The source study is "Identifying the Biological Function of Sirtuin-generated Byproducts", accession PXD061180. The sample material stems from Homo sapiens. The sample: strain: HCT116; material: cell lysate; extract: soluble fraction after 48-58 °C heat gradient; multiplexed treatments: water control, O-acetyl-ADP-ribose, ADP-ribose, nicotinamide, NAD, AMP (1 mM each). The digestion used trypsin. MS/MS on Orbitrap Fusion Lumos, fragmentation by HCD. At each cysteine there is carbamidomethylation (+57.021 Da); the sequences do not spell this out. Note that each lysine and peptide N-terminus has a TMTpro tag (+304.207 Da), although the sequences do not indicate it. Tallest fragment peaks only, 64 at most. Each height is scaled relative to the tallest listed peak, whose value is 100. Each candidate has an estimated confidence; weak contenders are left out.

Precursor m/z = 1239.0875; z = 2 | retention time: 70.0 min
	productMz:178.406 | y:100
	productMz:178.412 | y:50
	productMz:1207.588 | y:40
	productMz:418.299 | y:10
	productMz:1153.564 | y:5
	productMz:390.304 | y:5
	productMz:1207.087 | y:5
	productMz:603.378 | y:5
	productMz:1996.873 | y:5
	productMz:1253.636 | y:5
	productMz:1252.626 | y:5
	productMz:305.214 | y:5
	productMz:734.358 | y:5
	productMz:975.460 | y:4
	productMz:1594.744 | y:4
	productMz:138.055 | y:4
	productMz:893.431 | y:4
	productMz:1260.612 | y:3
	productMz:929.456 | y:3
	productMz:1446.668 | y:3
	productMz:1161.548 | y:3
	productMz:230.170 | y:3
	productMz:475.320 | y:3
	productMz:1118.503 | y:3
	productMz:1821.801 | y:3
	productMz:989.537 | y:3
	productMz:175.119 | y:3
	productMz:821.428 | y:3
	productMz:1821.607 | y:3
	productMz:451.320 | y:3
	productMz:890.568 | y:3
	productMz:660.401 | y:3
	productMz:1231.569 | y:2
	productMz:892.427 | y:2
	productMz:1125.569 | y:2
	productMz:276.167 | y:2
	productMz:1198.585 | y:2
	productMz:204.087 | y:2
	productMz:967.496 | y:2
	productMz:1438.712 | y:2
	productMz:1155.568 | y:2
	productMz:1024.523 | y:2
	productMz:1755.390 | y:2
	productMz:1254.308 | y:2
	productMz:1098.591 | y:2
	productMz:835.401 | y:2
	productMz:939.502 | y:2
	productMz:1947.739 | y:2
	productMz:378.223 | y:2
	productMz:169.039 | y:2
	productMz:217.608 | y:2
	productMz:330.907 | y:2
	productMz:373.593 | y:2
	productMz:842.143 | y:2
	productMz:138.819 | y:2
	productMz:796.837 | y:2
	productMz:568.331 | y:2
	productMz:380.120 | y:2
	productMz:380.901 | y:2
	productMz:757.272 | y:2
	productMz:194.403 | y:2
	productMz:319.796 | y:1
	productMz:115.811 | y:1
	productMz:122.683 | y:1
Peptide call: LGQGCFGEVWM(ox)GTWNGTTR, probability 0.99
Modified residues: oxidation on M11 | Formula: C102[13C]7H162N28[15N]2O32S2 | Precursor mass error: +0.6 ppm | Intensity explained: 25% | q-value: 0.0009 | Protein: Proto-oncogene tyrosine-protein kinase Src (SRC, P12931) | Position in protein: 276-294 | Organism: Homo sapiens | Order taken from the database: C5-F6, W14-T17
Identified fragments:
175.119  y1
276.167  y2
305.214  cleaved tag
390.304  a1
418.299  b1
475.320  b2
603.378  b3
660.401  b4
734.358  y6
835.401  y7
892.427  y8
939.502  a6
967.496  b6
975.460  y9-CH4SO
1024.523  b7
1125.569  a8
1153.564  b8
1161.548  y10-CH4SO
1207.087  precursor-CH4SO^2
1252.626  b9
1253.636  b9 isotope
1260.612  y11-CH4SO
1438.712  b10
1446.668  y13-CH4SO